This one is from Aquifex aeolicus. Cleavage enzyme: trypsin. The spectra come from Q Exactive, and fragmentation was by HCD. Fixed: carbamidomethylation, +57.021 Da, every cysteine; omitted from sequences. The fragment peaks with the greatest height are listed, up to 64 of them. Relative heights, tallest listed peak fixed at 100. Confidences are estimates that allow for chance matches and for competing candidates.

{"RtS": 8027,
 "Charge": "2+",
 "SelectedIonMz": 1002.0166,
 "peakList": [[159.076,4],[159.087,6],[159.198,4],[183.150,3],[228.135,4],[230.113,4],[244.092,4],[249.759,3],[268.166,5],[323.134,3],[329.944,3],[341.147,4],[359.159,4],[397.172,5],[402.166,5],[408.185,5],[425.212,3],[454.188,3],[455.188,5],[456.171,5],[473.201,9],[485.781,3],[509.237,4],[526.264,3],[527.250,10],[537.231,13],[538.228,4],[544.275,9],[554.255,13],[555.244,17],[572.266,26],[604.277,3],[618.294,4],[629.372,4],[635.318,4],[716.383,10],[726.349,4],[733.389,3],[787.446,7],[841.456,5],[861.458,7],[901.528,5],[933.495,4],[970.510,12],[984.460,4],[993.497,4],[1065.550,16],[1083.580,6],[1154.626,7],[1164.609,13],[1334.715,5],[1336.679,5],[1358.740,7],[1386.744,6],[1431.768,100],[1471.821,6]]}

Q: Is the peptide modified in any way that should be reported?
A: No, nothing to report.

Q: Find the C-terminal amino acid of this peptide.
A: That is lysine (K).

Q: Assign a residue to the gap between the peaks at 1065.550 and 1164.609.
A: The residue mass of valine (V) is 99.068, which matches the gap of 99.059.

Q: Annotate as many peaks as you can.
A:
y7: 733.389
y9 +GA: 861.458
y11 +GF: 1065.550
y12 +V: 1164.609
y14 +GI: 1334.715
y15 +P: 1431.768
y15 2+: 716.383
b3 +AGT: 230.113
b4 +E: 359.159
b5 +N: 473.201
b6 +V: 572.266
b8 +PG: 726.349
b4-H2O: 341.147
b5-H2O: 455.188
b5-NH3: 456.171
b6-H2O: 554.255
b6-NH3: 555.244
a6: 544.275
prec-NH3 2+: 993.497
internal-GT: 159.076
internal-EN: 244.092
internal-PGI: 268.166

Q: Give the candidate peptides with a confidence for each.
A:
1. AGTENVPGIVGFGAAAELAMK (prob. 0.99)